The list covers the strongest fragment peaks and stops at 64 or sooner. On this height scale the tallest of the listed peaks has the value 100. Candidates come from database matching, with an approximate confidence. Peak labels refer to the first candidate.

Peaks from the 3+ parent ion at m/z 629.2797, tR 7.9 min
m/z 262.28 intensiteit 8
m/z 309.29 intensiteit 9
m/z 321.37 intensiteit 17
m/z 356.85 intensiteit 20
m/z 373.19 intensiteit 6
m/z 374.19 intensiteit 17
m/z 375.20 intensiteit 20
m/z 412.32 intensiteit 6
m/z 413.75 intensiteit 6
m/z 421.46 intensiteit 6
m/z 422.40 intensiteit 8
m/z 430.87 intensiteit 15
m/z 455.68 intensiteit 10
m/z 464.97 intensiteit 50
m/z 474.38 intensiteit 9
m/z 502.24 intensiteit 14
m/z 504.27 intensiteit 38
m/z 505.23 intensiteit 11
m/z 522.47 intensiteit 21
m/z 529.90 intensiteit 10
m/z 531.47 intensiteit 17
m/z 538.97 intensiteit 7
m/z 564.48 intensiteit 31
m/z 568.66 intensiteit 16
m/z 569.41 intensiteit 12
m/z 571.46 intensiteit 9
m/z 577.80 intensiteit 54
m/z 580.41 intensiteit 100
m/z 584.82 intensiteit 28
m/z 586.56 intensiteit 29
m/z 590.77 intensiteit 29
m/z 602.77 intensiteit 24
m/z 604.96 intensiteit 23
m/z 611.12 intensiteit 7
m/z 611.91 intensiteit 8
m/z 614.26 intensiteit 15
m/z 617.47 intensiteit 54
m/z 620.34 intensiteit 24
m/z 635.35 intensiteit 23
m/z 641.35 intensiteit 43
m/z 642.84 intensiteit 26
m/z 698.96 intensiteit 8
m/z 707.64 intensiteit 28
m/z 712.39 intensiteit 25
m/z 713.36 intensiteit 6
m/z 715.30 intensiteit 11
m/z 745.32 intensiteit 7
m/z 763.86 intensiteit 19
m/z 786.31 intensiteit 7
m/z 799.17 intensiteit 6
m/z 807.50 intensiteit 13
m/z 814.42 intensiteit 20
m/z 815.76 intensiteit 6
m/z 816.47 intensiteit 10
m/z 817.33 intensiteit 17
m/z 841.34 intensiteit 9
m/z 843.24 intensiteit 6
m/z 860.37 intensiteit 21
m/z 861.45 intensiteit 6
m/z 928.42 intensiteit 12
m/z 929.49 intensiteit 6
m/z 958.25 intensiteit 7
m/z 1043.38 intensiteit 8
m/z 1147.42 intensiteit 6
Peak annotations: y2 at 262.28; y3 at 375.20; y4 at 504.27; y5 at 641.35; y5 2+ at 321.37; y6 at 712.39; y6 2+ at 356.85; y7 at 841.34; y7 2+ at 421.46; y8 at 928.42; y8 2+ at 464.97; y9 at 1043.38; y9 2+ at 522.47; y10 2+ at 586.56; b3 at 715.30; b4 at 843.24; b5 at 958.25; y7-H2O 2+ at 412.32; y12-H2O 2+ at 698.96; b2-H3PO4 at 502.24; b3-H3PO4 at 617.47; b4-H3PO4 at 745.32; b5-H3PO4 at 860.37; b6-H3PO4 2+ at 474.38; b7-H3PO4 2+ at 538.97; b8-H3PO4 at 1147.42; b8-H2O 2+ at 614.26; b9-H3PO4 2+ at 642.84; b11-H3PO4 2+ at 763.86; b12-H3PO4 2+ at 807.50; b10-H3PO4 2+ or y12 2+ at 707.64; y4 13C at 505.23; y6 13C at 713.36; b5-H3PO4 13C at 861.45; y8 13C at 929.49
Proposed peptide: (+304.21)-S(+79.97)QDQDSEAHELSR
Assignment confidence: firm
Mods: a TMTpro tag on the N-terminus and phosphorylation on S1; Theoretical neutral mass: 1884.8176 Da; Explained intensity: 52%; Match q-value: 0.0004; Source protein: Zinc finger CCCH domain-containing protein 18 (Zc3h18, Q0P678); Position in protein: 75-87; Species: Mus musculus; Measured neutral mass: 1884.817 Da; Stretches of unproven order: S1-D3, S12-R13

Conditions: Species of origin: Mus musculus. Sample details: strain: Collaborative Cross strains (mixed in multiplex); material: kidney; treatment: fasted 6 hours; extract: Fe-NTA phosphopeptide enrichment; multiplexed samples: male and female mice of 58 Collaborative Cross strains plus pooled reference. Proteins were subjected to digestion with trypsin. Which fragmentation method? CID. The fragment scans are low resolution (about ±0.5 m/z).